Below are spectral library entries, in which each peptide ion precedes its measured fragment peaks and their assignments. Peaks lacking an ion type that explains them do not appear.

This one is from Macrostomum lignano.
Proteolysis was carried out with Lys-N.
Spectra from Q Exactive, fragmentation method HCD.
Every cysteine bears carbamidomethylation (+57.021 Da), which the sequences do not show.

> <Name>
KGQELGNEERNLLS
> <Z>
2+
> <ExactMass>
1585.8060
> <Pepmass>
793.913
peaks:
101.072:12.3 (imm(Q))
101.108:13.1 (a1)
102.056:4.8 (imm(E))
168.114:8.1 (b2-H2O)
169.097:7.8 (b2-NH3)
186.087:16.0 (internal GQ)
186.124:18.0 (b2)
201.124:4.9 (y2-H2O)
219.134:9.7 (y2)
228.135:4.4 (internal NL)
240.098:4.4 (internal QE-H2O)
258.109:11.1 (internal QE)
296.172:11.3 (b3-H2O)
297.156:20.2 (b3-NH3)
314.183:21.8 (b3)
315.130:19.5 (internal GQE)
371.192:4.9 (internal QEL)
415.230:9.6 (a4)
425.215:12.3 (b4-H2O)
426.197:10.5 (b4-NH3)
428.215:5.4 (internal GQEL)
443.225:19.6 (b4)
528.315:19.0 (a5)
538.300:8.8 (b5-H2O)
539.282:7.2 (b5-NH3)
556.310:27.5 (b5)
571.284:9.1 (b10^2)
602.363:20.1 (y5)
613.332:5.1 (b6)
619.793:15.2 (b11-NH3^2)
628.306:32.0 (b11^2)
675.841:4.8 (b12-H2O^2)
676.336:22.1 (b12-NH3^2)
684.848:71.4 (b12^2)
692.348:7.3 (y12-H2O^2)
731.406:30.5 (y6)
732.880:15.1 (b13-NH3^2)
741.390:78.7 (b13^2)
784.907:31.9 (precursor-H2O^2)
785.402:64.3 (precursor-NH3^2)
856.419:8.4 (b8)
860.449:12.3 (y7)
974.492:15.9 (y8)
985.458:6.5 (b9)
1013.494:5.7 (y9-H2O)
1031.513:100.0 (y9)
1144.597:57.4 (y10)
1238.577:7.2 (b11-NH3)
1255.628:7.5 (y11-H2O)
1273.640:33.7 (y11)
1384.672:5.5 (y12-NH3)
1401.699:8.5 (y12)
1441.707:5.8 (y13-NH3)
1458.721:58.0 (y13)
Estimated confidence: 99%